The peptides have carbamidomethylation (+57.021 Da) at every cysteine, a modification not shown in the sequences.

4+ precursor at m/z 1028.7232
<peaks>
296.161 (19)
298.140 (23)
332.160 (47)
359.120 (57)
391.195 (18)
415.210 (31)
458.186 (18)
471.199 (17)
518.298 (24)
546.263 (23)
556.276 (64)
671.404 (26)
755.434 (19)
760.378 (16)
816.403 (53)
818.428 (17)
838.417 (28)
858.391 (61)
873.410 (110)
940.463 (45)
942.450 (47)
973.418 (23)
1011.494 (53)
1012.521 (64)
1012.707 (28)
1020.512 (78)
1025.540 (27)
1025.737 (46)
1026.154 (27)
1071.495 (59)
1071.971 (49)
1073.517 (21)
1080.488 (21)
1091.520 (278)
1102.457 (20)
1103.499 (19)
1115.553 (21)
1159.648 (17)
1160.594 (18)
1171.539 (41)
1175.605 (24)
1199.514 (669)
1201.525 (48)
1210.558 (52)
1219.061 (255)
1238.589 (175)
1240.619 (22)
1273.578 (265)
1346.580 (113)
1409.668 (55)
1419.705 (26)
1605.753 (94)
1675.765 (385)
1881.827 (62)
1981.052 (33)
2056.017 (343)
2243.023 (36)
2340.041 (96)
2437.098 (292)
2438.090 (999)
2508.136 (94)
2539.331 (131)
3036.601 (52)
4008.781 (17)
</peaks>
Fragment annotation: 1199.51 = y9, 1675.77 = b15, 2437.10 = y20, 1273.58 = b11, 1219.06 = y20++, 1346.58 = y10, 2340.04 = y19, 2508.14 = y21, 556.28 = PPTPY internal, 1881.83 = y15, 858.39 = y6, 1071.50 = y17++, 359.12 = b3, 1011.49 = b9, 1210.56 = y20-NH3++, 332.16 = PYA internal, 940.46 = b8, 2243.02 = y18, 415.21 = y3, 973.42 = y7, 1102.46 = y8, 296.16 = PPT internal, 458.19 = b4, 471.20 = HAFD internal
Best hit: NDEVFVVHAFDPYAAPPTPYPYGFAFPEDWEQHMK
Assignment confidence: 99%
Could also be: n/a
Molecular formula: C196H259N43O54S; Theoretical neutral mass: 4110.8563 Da; Precursor mass error: +1.8 ppm; Backbone bonds with an ion: 17 of 34; From protein: UspA domain-containing protein (NEMVEDRAFT_v1g240837, A7RUT2); Residues: 37-71; Precursor neutral mass: 4110.864 Da; Peptide ends: one end was not made by the enzyme

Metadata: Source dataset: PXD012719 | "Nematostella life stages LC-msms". organism=Nematostella vectensis. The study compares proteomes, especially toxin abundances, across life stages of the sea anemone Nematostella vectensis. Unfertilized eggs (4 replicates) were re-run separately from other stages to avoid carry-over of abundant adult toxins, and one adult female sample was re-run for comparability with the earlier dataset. Enzymatic digestion was performed using trypsin. Instrument for these spectra: Q Exactive. Processing: isotope clusters collapsed and converted to charge 1; other peaks left as measured.